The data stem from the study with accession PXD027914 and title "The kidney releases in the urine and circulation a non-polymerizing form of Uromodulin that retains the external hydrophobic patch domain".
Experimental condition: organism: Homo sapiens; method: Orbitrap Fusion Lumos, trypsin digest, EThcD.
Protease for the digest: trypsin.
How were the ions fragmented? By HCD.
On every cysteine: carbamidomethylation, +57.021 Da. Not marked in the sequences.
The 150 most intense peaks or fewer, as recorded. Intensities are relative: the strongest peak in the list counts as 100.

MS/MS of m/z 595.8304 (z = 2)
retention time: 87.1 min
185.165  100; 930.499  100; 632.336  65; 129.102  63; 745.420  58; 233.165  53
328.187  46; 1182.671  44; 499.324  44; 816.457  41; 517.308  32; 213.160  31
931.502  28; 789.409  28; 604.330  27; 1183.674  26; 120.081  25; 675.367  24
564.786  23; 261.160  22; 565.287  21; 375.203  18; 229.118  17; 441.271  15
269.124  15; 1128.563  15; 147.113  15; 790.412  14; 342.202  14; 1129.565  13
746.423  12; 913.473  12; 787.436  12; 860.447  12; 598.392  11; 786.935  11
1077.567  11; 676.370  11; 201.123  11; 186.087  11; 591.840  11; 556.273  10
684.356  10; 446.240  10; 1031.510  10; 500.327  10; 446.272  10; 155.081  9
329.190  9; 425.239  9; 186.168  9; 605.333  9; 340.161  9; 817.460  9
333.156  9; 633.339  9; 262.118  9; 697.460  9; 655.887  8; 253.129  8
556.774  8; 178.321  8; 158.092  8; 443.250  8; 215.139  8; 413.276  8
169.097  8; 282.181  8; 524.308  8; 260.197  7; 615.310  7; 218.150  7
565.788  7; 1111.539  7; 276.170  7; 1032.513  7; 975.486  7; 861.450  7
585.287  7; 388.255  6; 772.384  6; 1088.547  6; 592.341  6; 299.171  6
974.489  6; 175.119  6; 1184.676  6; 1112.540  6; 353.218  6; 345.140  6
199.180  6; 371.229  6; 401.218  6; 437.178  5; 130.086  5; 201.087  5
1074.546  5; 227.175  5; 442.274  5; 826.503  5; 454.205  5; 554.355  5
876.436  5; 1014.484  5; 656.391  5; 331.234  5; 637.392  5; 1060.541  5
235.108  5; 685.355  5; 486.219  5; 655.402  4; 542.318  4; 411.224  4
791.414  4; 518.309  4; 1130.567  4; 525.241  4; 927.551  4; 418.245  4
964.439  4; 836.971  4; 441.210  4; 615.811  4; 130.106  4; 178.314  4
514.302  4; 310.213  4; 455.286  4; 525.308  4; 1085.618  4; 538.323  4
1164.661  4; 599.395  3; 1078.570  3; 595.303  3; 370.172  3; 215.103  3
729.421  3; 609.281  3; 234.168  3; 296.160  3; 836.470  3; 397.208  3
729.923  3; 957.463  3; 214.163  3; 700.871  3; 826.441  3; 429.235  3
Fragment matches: 175.119 is y1 +R | 446.272 is y4 +SLA | 517.308 is y5 +A | 632.336 is y6 +D | 745.420 is y7 +L | 816.457 is y8 +A | 930.499 is y9 +N | 1077.567 is y10 +F | 261.160 is b2 +LF | 375.203 is b3 +N | 446.240 is b4 +A | 158.092 is y1-17 | 615.310 is y6-17 | 913.473 is y9-17 | 1060.541 is y10-17 | 233.165 is a2 | 418.245 is a4 | 299.171 is NAL internal | 333.156 is FNA internal | 120.081 is immonium F | 234.168 is a2+i | 518.309 is y5+i | 633.339 is y6+i | 746.423 is y7+i | 817.460 is y8+i | 931.502 is y9+i | 1078.570 is y10+i
Peptide call: LFNALDASLAR, 99%
Chemical formula: C53H87N15O16; Calculated mass: 1189.6455 Da; Precursor error: +0.6 ppm; Explained intensity: 32%; Bond coverage: 8 of 10; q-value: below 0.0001; Observed mass: 1189.646 Da; Residues whose order the peaks leave open: S8-A10
Likely interfering peptide: IVDLLTPGNANASEQLK/3 at m/z 594.99, with 147.113 is y1 | 213.160 is b2 | 260.197 is y2 | 328.187 is b3 | 388.255 is y3 | 441.271 is b4 | 554.355 is b5 | 604.330 is y5 | 655.402 is b6 | 675.367 is y6 | 789.409 is y7 | 860.447 is y8 | 974.489 is y9 | 1031.510 is y10 | 1128.563 is y11